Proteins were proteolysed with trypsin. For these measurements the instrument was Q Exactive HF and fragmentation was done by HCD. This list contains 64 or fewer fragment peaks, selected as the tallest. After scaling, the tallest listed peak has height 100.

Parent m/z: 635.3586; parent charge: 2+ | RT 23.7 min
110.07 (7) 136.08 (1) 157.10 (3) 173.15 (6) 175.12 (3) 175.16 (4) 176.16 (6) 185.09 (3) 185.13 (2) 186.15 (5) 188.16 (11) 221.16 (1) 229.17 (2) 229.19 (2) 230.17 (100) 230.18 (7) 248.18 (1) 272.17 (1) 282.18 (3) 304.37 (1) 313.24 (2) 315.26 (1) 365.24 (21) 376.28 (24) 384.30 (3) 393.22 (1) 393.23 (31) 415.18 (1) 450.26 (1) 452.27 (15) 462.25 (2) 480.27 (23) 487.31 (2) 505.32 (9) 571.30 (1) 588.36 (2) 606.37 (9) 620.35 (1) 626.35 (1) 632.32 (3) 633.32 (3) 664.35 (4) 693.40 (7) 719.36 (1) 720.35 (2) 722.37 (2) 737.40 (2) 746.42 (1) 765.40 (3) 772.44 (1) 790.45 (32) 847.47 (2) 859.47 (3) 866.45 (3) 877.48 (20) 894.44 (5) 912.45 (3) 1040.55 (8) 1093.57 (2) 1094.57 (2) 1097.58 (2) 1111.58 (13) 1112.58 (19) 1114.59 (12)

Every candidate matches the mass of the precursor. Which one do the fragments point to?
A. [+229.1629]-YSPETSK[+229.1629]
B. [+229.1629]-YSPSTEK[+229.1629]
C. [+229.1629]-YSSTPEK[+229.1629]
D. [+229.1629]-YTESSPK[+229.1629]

Choice B, [+229.1629]-YSPSTEK[+229.1629]. How many b and y ions match? 7 for A, 11 for B, 8 for C and 4 for D.

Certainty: high
Annotation:
| m/z | ion |
|---|---|
| 376.28 | y1+ |
| 505.32 | y2+ |
| 606.37 | y3+ |
| 693.40 | y4+ |
| 790.45 | y5+ |
| 877.48 | y6+ |
| 393.23 | b1+ |
| 480.27 | b2+ |
| 664.35 | b4+ |
| 765.40 | b5+ |
| 894.44 | b6+ |
| 487.31 | y2-H2O+ |
| 588.36 | y3-H2O+ |
| 772.44 | y5-H2O+ |
| 859.47 | y6-H2O+ |
| 462.25 | b2-H2O+ |
| 365.24 | a1+ |
| 452.27 | a2+ |
| 737.40 | a5+ |
| 866.45 | a6+ |
| 626.35 | prec-H2O++ |
| 157.10 | SP-CO internal |
| 185.09 | SP internal |
| 415.18 | PSTE internal |
| 136.08 | Y immonium |
| 230.17 | cleaved tag |